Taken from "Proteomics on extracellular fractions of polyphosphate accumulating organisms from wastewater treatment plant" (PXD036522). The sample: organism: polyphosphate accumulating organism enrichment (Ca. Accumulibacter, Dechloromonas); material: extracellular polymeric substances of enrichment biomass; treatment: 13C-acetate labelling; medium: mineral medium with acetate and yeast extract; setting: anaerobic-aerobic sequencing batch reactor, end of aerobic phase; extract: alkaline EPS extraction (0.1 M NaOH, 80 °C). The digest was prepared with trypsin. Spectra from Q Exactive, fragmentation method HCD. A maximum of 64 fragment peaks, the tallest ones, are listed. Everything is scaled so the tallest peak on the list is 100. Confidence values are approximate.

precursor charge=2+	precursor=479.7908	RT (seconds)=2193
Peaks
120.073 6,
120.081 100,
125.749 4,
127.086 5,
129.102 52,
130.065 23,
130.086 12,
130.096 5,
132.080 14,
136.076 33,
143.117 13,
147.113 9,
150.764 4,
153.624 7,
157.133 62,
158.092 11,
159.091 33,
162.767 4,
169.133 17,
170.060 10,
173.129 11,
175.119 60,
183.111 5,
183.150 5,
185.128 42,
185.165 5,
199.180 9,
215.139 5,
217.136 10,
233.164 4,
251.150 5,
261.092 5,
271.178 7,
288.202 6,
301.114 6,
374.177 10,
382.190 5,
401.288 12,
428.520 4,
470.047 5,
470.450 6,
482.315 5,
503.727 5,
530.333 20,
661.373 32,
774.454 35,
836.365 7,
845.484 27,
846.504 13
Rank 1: LAIMELLR (50%); IAIMELLR (50%)
Neutral mass: 957.567 Da
Fragment annotation (first sequence):
- a2, 157.133
- y1-NH3, 158.092
- y1, 175.119
- b2, 185.128
- y2-NH3, 271.178
- y2, 288.202
- int IME, 374.177
- y3, 401.288
- y4, 530.333
- y5, 661.373
- y6, 774.454
- y7, 845.484